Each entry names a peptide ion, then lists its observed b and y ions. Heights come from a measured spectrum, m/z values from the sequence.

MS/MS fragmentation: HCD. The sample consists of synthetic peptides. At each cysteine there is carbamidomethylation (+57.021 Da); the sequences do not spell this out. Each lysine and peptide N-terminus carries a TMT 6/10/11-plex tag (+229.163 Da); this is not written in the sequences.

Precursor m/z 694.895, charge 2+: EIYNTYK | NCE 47
359.213, 100.0 [b1]; 376.276, 22.0 [y1];
472.297, 28.0 [b2]; 539.339, 11.0 [y2];
635.360, 11.0 [b3]; 640.387, 6.0 [y3];
749.403, 10.0 [b4]; 754.430, 4.0 [y4];
850.451, 2.0 [b5]; 917.493, 2.0 [y5]

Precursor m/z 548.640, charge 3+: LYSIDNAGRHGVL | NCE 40
132.102, 12.0 [y1]; 231.170, 9.0 [y2];
343.254, 46.0 [b1]; 355.209, 2.0 [y7^2];
412.230, 1.0 [y8^2]; 425.251, 9.0 [y4];
506.318, 59.0 [b2]; 526.286, 2.0 [y10^2];
581.352, 2.0 [y5]; 593.350, 100.0 [b3];
610.335, 12.0 [b9^2]; 638.373, 24.0 [y6];
706.434, 13.0 [b4]; 707.375, 7.0 [b11^2];
709.410, 13.0 [y7]; 821.461, 30.0 [b5];
823.453, 18.0 [y8]; 935.504, 5.0 [b6];
938.480, 9.0 [y9]

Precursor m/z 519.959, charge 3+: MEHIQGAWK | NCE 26
281.681, 5.0 [y2^2]; 314.160, 100.0 [b3^2];
361.211, 6.0 [b1]; 370.702, 20.0 [b4^2];
376.276, 53.0 [y1]; 409.740, 5.0 [y5^2];
434.731, 42.0 [b5^2]; 463.242, 41.0 [b6^2];
466.282, 2.0 [y6^2]; 490.253, 58.0 [b2];
498.760, 16.0 [b7^2]